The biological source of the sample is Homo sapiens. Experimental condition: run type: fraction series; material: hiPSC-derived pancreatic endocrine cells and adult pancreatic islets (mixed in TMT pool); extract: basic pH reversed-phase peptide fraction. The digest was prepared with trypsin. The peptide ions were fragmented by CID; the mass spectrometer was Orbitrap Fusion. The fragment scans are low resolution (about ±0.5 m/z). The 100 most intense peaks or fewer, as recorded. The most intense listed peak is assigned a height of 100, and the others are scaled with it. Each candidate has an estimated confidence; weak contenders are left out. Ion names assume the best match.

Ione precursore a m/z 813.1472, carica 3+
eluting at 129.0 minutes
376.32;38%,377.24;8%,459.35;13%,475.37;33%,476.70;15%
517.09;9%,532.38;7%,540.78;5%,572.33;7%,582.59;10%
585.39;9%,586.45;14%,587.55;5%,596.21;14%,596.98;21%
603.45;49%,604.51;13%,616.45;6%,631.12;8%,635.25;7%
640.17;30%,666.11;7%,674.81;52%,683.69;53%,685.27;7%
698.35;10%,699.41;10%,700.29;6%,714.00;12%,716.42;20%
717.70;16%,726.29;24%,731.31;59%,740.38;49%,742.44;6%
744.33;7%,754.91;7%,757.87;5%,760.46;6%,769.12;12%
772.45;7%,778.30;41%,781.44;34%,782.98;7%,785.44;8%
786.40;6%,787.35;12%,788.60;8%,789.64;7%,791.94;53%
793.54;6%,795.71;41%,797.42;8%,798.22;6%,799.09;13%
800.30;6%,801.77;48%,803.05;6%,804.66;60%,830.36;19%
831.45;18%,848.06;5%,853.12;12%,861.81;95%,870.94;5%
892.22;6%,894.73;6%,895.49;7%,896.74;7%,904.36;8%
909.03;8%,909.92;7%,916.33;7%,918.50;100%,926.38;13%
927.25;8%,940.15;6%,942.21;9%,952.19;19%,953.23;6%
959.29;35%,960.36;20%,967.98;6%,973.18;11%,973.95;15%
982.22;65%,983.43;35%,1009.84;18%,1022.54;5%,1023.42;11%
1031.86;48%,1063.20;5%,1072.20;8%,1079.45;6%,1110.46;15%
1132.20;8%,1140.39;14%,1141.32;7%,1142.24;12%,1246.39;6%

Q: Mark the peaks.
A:
* 376.32 = y1
* 475.37 = y2
* 603.45 = y3
* 716.42 = y4
* 532.38 = b5^2
* 640.17 = b7^2
* 683.69 = b8^2
* 740.38 = b9^2
* 804.66 = b10^2
* 861.81 = b11^2
* 918.50 = b12^2
* 982.22 = b13^2
* 1031.86 = b14^2
* 585.39 = y3-18
* 631.12 = b7-18^2
* 795.71 = b10-18^2
* 909.03 = b12-18^2
* 973.18 = b13-18^2
* 377.24 = y1 13C
* 604.51 = y3 13C

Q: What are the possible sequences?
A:
- [+229.1629]-K[+229.1629]ISEFQSSIENLQVK[+229.1629] [0.99]

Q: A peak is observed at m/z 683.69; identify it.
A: m/z 683.69, ion b8^2, the first 8 residues (KISEFQSS), charge 2+.

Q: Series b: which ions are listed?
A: b5, b7, b8, b9, b10, b11, b12, b13 and b14.

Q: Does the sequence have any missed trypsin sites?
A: It contains 1, located after K1.

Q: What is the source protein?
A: Guanine nucleotide exchange factor VAV2 (VAV2, P52735), residues 385 to 399.